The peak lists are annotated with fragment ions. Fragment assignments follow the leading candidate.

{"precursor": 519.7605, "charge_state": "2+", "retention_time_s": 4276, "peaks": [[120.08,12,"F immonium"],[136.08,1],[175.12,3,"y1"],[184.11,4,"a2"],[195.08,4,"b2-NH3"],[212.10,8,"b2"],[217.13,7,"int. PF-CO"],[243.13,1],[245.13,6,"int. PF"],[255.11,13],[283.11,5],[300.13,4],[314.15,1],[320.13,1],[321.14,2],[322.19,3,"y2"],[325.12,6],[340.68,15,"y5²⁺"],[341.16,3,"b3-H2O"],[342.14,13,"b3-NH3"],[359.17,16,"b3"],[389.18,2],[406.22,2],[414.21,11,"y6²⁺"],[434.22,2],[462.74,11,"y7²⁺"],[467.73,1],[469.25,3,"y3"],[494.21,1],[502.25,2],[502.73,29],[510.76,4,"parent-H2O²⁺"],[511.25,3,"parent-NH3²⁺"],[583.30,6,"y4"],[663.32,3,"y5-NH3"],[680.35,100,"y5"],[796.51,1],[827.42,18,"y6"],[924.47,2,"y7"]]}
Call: NPFPNFFR
Estimated probability: 99%
Not ruled out: nothing close
Modified residues: none
Formula: C51H67N13O11
Bonds covered: 7 of 7
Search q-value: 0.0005
Observed mass: 1037.506 Da

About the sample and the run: The study's record names Yarrowia lipolytica and Rhodotorula toruloides. Sample details: strain: IFO0880; material: cells; method: label-free data-dependent acquisition, Orbitrap Fusion Lumos. The protease used was trypsin. The data were collected using HCD fragmentation.